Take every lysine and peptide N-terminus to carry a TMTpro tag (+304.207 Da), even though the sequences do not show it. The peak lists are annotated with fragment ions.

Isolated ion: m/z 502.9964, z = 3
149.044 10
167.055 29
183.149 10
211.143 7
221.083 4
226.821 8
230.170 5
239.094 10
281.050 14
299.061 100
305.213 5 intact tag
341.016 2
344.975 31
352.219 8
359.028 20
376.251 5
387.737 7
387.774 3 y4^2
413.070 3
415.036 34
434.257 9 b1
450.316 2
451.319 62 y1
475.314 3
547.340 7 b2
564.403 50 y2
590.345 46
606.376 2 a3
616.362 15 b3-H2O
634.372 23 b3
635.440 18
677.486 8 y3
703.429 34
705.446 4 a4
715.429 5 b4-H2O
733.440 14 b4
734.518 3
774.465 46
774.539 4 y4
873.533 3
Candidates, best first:
#1 ELSVPLIK - high, 99%
Elemental formula: C58[13C]14H125N11[15N]4O18
Calculated mass: 1505.9678 Da
Precursor error: -0.3 ppm
Explained intensity: 31%
Bond coverage: 7 of 7
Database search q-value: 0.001
Precursor neutral mass: 1505.967 Da
Order not shown by the fragments: none

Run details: Digestion protease: trypsin. Acquisition was done on Orbitrap Fusion Lumos.